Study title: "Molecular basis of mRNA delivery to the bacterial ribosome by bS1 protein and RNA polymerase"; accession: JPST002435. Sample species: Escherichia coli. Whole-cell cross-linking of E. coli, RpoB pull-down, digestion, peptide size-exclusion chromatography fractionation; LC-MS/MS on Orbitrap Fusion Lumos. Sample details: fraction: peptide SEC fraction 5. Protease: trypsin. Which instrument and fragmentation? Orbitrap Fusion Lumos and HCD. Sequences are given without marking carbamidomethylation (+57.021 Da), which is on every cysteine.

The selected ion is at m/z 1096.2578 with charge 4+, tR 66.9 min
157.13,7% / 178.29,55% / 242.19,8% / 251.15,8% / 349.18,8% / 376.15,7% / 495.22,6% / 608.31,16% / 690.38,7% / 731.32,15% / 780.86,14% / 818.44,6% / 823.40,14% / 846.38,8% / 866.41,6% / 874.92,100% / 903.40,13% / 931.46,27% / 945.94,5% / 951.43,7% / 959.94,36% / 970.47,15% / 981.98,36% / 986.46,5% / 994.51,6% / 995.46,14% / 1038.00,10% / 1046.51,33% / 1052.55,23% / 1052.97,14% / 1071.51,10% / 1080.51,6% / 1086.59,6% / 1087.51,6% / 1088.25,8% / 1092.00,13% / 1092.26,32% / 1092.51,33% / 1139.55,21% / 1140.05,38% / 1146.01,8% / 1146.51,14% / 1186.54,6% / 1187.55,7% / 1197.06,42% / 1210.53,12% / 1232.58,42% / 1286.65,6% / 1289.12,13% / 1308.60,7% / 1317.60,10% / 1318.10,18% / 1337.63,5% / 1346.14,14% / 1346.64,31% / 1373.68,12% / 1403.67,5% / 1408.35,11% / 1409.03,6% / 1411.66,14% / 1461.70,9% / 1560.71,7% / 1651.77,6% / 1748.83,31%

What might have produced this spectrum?
LHDEISQFTDQM(ox)VMNLADWETLPYDSFSPHQDIISSR - 0.99

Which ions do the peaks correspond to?
349.18: y3
690.38: y6
818.44: y7
1052.55: y9
1286.65: y11
1373.68: y12
1651.77: y14
1748.83: y15
874.92: y15^2
931.46: y16^2
981.98: y17^2
1046.51: y18^2
1139.55: y19^2
1197.06: y20^2
1232.58: y21^2
1289.12: y22^2
1346.14: y23^2
1411.66: y24^2
251.15: b2
495.22: b4
608.31: b5
823.40: b7
970.47: b8
1071.51: b9
1186.54: b10
731.32: b12^2
1560.71: b13
780.86: b13^2
846.38: b14^2
903.40: b15^2
959.94: b16^2
995.46: b17^2
1052.97: b18^2
1146.01: b19^2
1210.53: b20^2
1317.60: b22^2
1038.00: y18-17^2
1337.63: y23-17^2
951.43: b16-17^2
986.46: b17-18^2
1308.60: b22-18^2
1092.00: p-17^4
376.15: internal PYD
1092.26: p-17^4 13C
1092.51: p-17^4 13C2
1140.05: y19^2 13C
1146.51: b19^2 13C
1187.55: b10 13C
1318.10: b22^2 13C
1346.64: y23^2 13C

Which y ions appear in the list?
y3, y6, y7, y9, y11, y12, y14, y15, y16, y17, y18, y19, y20, y21, y22, y23 and y24.

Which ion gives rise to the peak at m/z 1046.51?
For m/z 1046.51, the assignment is y18^2: the last 18 residues (ETLPYDSFSPHQDIISSR), charge 2+.

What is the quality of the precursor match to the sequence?
m/z calculated: 1096.2559. Resulting error: +1.8 ppm.